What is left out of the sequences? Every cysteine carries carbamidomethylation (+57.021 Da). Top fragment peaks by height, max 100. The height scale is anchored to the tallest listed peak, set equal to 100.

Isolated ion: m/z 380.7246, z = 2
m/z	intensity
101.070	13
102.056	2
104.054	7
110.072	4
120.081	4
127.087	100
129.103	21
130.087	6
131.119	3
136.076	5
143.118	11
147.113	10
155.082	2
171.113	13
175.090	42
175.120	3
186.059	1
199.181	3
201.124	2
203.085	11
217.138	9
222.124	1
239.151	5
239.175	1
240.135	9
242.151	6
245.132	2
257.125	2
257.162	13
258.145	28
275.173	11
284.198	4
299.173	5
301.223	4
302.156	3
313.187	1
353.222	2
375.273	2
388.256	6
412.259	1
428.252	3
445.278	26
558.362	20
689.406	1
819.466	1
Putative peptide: AMIGLQK
Certainty: confident, 99%
Calculated monoisotopic mass: 759.4313 Da
Precursor error: +4.4 ppm
Intensity explained: 54%
Bond coverage: 6 of 6
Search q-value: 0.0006
Observed mass: 759.435 Da
Order taken from the database: none
What each peak is: 101.070 [immonium Q]; 104.054 [immonium M]; 129.103 [y1-H2O+]; 130.087 [y1-NH3+]; 147.113 [y1+]; 175.090 [a2+]; 203.085 [b2+]; 257.162 [y2-H2O+]; 258.145 [y2-NH3+]; 275.173 [y2+]; 284.198 [internal IGL]; 299.173 [internal GLQ]; 302.156 [internal MIG]; 388.256 [y3+]; 412.259 [internal IGLQ]; 428.252 [y4-NH3+]; 445.278 [y4+]; 558.362 [y5+]; 689.406 [y6+]

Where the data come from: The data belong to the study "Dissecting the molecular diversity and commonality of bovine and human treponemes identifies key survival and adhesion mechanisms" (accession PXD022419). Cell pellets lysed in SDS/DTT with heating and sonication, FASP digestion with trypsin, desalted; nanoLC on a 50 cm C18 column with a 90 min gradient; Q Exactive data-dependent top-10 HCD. Recorded for this sample: material: cell pellet. Enzyme used for proteolysis: trypsin. Instrument used: Q Exactive.